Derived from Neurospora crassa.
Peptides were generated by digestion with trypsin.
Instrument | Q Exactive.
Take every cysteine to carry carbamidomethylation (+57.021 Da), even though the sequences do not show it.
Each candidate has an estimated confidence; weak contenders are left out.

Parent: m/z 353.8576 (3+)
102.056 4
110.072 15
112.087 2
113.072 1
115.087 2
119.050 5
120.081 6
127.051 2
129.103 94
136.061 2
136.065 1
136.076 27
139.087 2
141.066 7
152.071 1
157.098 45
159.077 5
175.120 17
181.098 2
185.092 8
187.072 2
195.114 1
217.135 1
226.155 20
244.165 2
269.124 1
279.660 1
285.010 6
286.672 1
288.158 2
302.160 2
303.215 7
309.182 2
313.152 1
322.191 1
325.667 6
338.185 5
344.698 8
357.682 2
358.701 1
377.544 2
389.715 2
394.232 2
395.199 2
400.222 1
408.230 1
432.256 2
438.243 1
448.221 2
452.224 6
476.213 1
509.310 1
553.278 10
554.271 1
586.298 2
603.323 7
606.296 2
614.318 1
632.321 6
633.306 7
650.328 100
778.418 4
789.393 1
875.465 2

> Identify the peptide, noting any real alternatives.
1. SPPKPTNYR 99%

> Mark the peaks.
y5	650.328
a2	157.098
Imm-Y	136.076
internal PK	226.155
y1	175.120
y4	553.278
b2	185.092
y5-17	633.306
y5-18	632.321
y5^2+	325.667
y3	452.224
y2	338.185
y6	778.418
y6^2+	389.715
Imm-R-17	112.087
y7	875.465
y7^2+	438.243
internal PTNY	476.213
internal PP	195.114
internal PTN	313.152

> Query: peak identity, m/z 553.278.
m/z 553.278 represents y4, namely the last 4 residues (TNYR), charge 1+.